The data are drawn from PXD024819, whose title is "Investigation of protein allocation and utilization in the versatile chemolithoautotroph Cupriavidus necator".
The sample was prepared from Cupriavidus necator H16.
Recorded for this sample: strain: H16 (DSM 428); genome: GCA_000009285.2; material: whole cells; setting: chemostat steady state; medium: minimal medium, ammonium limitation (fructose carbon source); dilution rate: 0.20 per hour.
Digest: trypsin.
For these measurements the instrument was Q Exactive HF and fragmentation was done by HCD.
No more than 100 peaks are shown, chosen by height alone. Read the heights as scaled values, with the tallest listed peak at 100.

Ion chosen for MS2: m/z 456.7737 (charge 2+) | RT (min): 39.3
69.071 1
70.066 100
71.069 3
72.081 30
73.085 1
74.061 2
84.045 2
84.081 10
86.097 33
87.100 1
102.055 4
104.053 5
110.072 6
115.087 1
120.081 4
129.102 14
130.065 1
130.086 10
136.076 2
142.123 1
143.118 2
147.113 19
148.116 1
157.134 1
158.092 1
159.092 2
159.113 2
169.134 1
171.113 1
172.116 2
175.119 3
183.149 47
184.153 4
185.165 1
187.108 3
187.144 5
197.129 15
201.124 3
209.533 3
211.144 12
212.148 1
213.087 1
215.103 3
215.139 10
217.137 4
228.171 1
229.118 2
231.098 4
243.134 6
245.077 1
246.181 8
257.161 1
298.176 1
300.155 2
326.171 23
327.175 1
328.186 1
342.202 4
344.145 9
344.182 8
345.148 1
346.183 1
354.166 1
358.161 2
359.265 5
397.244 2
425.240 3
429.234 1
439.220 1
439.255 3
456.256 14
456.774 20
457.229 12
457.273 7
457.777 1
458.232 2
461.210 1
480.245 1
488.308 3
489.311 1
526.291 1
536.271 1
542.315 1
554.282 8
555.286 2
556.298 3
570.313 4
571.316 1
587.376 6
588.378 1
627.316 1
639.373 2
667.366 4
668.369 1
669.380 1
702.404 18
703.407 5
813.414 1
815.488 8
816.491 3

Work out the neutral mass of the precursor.
Subtract 1.00728 from the m/z and multiply the result by 2: 911.533 Da.

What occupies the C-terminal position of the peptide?
It is lysine (K).

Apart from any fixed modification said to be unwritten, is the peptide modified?
No, there is none to report.

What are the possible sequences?
PLDVELVK
Chance of being right: 0.99
Runners-up: n/a

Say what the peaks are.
[(70.07, "P immonium"), (183.15, "a2"), (86.10, "L/I immonium"), (72.08, "V immonium"), (326.17, "b3"), (456.77, "precursor 2+"), (147.11, "y1"), (702.40, "y6"), (129.10, "y1-H2O"), (211.14, "b2"), (457.23, "int(LDVE)"), (130.09, "y1-NH3"), (215.14, "int(EL-CO)"), (84.08, "K-NH3 immonium"), (344.15, "int(DVE)"), (815.49, "y7"), (246.18, "y2"), (554.28, "b5"), (457.27, "precursor 2+ 13C"), (587.38, "y5"), (243.13, "int(EL)"), (359.27, "y3"), (703.41, "y6 13C"), (102.06, "E immonium"), (184.15, "a2 13C"), (667.37, "b6"), (342.20, "int(VEL)"), (215.10, "int(DV)"), (187.11, "int(DV-CO)"), (488.31, "y4"), (425.24, "b4"), (71.07, "P immonium 13C"), (201.12, "int(LD-CO)"), (816.49, "y7 13C"), (229.12, "int(LD)"), (458.23, "int(LDVE) 13C"), (84.05, "E-H2O immonium"), (639.37, "a6"), (397.24, "a4"), (555.29, "b5 13C"), (588.38, "y5 13C"), (87.10, "L/I immonium 13C"), (327.18, "b3 13C"), (668.37, "b6 13C"), (526.29, "a5"), (536.27, "b5-H2O"), (457.78, "precursor 2+ 13C2"), (328.19, "int(LDV)"), (148.12, "y1 13C"), (212.15, "b2 13C"), (228.17, "y2-H2O"), (489.31, "y4 13C"), (298.18, "a3"), (73.09, "V immonium 13C"), (345.15, "int(DVE) 13C")]